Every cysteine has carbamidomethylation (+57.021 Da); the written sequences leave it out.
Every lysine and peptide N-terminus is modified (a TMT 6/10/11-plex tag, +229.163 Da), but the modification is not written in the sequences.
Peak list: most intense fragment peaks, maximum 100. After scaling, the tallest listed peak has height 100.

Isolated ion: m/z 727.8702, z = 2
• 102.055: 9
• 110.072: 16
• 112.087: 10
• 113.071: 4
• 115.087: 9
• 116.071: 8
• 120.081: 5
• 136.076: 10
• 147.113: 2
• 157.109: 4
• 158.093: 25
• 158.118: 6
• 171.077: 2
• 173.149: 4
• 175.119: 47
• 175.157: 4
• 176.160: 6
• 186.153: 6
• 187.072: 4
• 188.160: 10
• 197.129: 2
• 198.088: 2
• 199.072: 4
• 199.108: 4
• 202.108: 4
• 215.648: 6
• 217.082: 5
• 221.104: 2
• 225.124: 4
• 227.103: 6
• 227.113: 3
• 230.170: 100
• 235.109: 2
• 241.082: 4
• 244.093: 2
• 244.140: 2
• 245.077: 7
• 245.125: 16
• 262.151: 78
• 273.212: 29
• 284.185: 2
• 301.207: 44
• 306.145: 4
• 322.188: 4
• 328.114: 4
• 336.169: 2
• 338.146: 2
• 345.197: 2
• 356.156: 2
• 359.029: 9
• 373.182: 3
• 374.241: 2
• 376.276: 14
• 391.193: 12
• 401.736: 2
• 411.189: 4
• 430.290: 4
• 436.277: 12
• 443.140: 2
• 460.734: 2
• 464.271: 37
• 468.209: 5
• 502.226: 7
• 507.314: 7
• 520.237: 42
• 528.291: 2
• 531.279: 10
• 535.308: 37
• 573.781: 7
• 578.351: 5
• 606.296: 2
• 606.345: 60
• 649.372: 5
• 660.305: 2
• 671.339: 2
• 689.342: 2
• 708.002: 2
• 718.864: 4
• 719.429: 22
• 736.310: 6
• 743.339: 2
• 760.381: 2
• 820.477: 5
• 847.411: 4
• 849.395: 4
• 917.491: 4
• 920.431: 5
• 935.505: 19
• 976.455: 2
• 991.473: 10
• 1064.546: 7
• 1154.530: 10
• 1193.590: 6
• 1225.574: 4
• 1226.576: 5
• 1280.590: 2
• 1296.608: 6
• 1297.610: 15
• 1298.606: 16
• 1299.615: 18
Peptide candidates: {"AYAALTDEESR": "99%"}
Modified residues: only the fixed ones; Formula: C59[13C]4H100N15[15N]O23; Calculated monoisotopic mass: 1453.7252 Da; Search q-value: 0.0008; Protein: Translocation protein SEC63 homolog (Sec63, Q8VHE0); Organism: Mus musculus; Stretches of unproven order: none
Assignments: {"y1": 175.119, "y2": 262.151, "y3": 391.193, "y4": 520.237, "y6": 736.310, "y7": 849.395, "y8": 920.431, "y9": 991.473, "y10": 1154.530, "b1": 301.207, "b2": 464.271, "b3": 535.308, "b4": 606.345, "b5": 719.429, "b6": 820.477, "b7": 935.505, "b8": 1064.546, "b9": 1193.590, "y1-H2O": 157.109, "y1-NH3": 158.093, "y2-H2O": 244.140, "y2-NH3": 245.125, "y3-H2O": 373.182, "y4-H2O": 502.226, "b7-H2O": 917.491, "a1": 273.212, "a2": 436.277, "a3": 507.314, "a4": 578.351, "precursor-H2O++": 718.864, "int(TD-H2O)": 199.072, "int(TD)": 217.082, "int(YA)": 235.109, "int(DE)": 245.077, "int(YAA)": 306.145, "imm(E)": 102.055, "imm(R-NH3)": 112.087, "imm(Y)": 136.076, "tag ion": 230.170}

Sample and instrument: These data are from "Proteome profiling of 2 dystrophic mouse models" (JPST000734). Biological source: Mus musculus. Conditions of this sample: strain: C57BL/6 background; material: tibialis anterior muscle; health: mixed: healthy and Duchenne muscular dystrophy models; time: 80 weeks of age; multiplexed genotypes: wild type, mdx, mdx52 (3 mice each); fraction: IEF fraction 25. Proteins were cut into peptides with trypsin. MS/MS on Q Exactive, fragmentation by HCD.